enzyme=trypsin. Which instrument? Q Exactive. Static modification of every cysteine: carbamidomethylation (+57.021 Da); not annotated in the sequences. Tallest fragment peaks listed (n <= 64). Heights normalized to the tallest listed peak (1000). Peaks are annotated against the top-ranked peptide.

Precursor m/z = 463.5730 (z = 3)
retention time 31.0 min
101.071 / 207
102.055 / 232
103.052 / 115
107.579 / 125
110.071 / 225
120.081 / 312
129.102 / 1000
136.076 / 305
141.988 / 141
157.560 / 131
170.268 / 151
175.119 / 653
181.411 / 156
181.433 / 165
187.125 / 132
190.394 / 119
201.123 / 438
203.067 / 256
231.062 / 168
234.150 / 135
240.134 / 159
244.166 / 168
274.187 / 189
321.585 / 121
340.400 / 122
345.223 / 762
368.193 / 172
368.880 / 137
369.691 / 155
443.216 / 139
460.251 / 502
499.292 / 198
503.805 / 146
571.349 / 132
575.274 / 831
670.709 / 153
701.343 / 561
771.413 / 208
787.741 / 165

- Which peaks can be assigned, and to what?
  175.119 (y(1) +R), 274.187 (y(2) +V), 345.223 (y(3) +A), 460.251 (y(4) +D), 575.274 (y(5) +D), 499.292 (b(4)), 701.343 (b(6) +SD), 443.216 (y(4)-NH3), 240.134 (b(2)-H2O), 368.193 (b(3)-H2O), 201.123 (int(IS)), 203.067 (int(SD)), 231.062 (int(DD)), 101.071 (imm Q), 102.055 (imm E)

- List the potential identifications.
  KEQISDIDDAVR 99%